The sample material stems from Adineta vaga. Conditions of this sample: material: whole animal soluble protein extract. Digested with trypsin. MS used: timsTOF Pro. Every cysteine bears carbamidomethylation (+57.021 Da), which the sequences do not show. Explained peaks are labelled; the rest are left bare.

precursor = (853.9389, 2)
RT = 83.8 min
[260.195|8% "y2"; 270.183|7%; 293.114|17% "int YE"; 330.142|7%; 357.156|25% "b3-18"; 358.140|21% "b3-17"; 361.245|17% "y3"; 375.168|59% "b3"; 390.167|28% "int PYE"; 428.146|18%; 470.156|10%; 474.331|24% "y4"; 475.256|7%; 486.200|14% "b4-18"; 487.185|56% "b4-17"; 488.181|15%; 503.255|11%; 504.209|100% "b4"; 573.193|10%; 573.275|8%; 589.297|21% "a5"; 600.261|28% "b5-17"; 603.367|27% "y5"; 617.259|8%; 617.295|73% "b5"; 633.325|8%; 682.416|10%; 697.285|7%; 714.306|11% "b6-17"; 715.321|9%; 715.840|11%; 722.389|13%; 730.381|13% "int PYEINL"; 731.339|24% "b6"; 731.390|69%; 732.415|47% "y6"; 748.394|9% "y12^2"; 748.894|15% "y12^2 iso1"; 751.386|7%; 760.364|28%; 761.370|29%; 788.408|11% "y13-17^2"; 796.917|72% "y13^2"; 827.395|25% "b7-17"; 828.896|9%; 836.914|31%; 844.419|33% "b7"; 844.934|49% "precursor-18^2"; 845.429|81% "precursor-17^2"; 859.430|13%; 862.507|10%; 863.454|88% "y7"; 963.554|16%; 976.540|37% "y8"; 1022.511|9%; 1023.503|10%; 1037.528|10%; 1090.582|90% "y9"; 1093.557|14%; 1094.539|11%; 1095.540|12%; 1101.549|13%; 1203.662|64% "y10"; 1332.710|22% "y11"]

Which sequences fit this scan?
NPYEINLMEELTLK
Confidence: 99%